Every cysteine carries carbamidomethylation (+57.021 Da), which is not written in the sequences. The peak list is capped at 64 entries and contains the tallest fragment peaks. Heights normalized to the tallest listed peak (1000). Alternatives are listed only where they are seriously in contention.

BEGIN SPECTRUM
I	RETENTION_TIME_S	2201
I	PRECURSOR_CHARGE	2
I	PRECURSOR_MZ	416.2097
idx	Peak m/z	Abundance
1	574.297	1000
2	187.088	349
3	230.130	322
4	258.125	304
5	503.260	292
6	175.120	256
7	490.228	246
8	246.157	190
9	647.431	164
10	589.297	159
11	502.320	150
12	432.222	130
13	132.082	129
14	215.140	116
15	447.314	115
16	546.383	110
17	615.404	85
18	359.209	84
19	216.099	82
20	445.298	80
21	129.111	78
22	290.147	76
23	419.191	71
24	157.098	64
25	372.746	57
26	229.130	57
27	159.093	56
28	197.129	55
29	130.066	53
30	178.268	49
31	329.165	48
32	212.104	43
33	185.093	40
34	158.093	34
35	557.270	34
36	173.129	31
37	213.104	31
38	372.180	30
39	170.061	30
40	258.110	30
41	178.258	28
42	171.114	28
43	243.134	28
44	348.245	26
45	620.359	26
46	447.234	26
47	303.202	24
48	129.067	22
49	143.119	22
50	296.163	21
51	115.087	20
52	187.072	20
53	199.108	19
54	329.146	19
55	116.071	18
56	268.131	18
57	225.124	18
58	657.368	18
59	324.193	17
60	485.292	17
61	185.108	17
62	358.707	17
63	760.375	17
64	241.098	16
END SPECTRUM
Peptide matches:
1) AWAAGEAR, high
Mass error: +1.6 ppm | Share of listed intensity explained: 49% | Cleavages seen: 6 of 7 | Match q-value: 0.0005 | Protein's organism: Rhizobium etli | Measured neutral mass: 830.405 Da
Peak labels: internal-AG 129.067 | y1-NH3 158.093 | imm(W) 159.093 | y1 175.120 | internal-GE 187.072 | y2-NH3 229.130 | a2 230.130 | y2 246.157 | internal-AGE 258.110 | b2 258.125 | internal-AAGE 329.146 | b3 329.165 | y7-NH3^2 372.180 | y4 432.222 | y5 503.260 | y6-NH3 557.270 | y6 574.297 | y7 760.375

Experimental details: The sample comes from Rhizobium etli CFN 42. Conditions of this sample: strain: CFN42; material: bacteroids from root nodules; setting: symbiosis with Phaseolus vulgaris; time: 18 days post-inoculation. For digestion, trypsin was used. Fragmentation: HCD; instrument: LTQ.